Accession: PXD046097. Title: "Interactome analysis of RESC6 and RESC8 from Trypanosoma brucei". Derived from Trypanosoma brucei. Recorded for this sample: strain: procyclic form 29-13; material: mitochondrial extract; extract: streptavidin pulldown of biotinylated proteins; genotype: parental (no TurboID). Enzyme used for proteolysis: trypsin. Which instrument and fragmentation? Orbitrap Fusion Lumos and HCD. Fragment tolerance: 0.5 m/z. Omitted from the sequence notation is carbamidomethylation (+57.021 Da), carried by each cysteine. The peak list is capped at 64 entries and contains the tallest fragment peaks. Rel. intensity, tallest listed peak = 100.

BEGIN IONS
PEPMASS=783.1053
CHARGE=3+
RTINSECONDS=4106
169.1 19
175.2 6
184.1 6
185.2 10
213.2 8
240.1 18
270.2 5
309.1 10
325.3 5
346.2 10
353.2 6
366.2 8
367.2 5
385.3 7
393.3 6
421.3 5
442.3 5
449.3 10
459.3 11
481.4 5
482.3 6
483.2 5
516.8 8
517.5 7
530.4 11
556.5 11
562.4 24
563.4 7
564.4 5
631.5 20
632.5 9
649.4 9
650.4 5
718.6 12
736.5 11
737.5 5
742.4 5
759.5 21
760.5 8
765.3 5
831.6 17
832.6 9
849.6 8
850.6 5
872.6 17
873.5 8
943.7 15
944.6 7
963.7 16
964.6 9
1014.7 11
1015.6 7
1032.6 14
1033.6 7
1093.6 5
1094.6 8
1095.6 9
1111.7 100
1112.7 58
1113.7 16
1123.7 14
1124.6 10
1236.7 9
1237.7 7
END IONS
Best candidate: VIVHLSSINCLPAALQTALGNR (confident, 99%)
Chemical formula: C102H175N31O30S; Monoisotopic mass: 2346.2842 Da; Precursor error: +4.2 ppm; Matched intensity: 76%; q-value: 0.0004; Neutral mass: 2346.294 Da; Stretches of unproven order: V1-I2, V3-H4, G20-N21
Fragment ions: 1111.7 is y11, 1112.7 is y11 isotope, 562.4 is b5, 759.5 is y7, 631.5 is y6, 831.6 is b8-H2O, 872.6 is y8, 963.7 is b9, 943.7 is y9, 1123.7 is b10, 718.6 is b7-H2O, 1014.7 is y10, 556.5 is y11++, 530.4 is y5, 736.5 is b7, 459.3 is y4, 185.2 is a2, 449.3 is b4, 346.2 is y3, 832.6 is b8-H2O isotope, 1236.7 is b11, 1095.6 is a10, 649.4 is b6, 964.6 is b9 isotope, 632.5 is y6 isotope, 760.5 is y7 isotope, 213.2 is b2, 849.6 is b8, 873.5 is y8 isotope, 1094.6 is y11-NH3, 1237.7 is b11 isotope, 1015.6 is y10 isotope, 944.6 is y9 isotope, 563.4 is b5 isotope, 482.3 is b9++, 175.2 is y1, 325.3 is b6++, 737.5 is b7 isotope, 850.6 is b8 isotope, 1093.6 is y11-H2O, 742.4 is y7-NH3, 650.4 is b6 isotope, 442.3 is y4-NH3